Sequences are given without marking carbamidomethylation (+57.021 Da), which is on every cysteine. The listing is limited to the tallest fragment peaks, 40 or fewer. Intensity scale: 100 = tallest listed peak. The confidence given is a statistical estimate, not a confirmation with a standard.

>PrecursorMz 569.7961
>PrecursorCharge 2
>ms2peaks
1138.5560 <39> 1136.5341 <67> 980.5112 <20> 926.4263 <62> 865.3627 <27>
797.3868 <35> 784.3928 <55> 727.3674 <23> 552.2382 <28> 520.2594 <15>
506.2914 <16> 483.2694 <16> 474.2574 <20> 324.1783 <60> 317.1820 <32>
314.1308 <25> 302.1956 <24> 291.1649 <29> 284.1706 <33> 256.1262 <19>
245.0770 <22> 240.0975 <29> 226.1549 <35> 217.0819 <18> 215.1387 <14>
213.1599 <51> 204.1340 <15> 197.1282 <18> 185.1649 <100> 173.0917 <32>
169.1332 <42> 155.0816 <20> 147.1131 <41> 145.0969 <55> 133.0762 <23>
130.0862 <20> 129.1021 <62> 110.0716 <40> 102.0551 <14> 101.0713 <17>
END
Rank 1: VLEDQAAQHK (prob. 99%)
Mods: none | Elemental formula: C48H79N15O17 | Theoretical neutral mass: 1137.5778 Da | Error: -0.2 ppm | Matched intensity: 40% | Source protein: Plectin (pleca, A0A8M9P1W1) | Protein positions: 2089-2098 | Protein's organism: Danio rerio | Observed mass: 1137.578 Da
Annotated peaks: 147.11 [y1], 284.17 [y2], 483.27 [y4], 797.39 [y7], 926.43 [y8], 520.26 [y9^2], 213.16 [b2], 727.37 [b7], 129.10 [y1-18], 130.09 [y1-17], 185.16 [a2], 101.07 [imm(Q)], 102.06 [imm(E)], 110.07 [imm(H)]

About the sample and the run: Sample from Danio rerio. Sample details: material: larval heads. Digested with trypsin. Instrument | Q Exactive. The peak lists were processed by MaxQuant, which moves fragments of known charge to their 1+ m/z.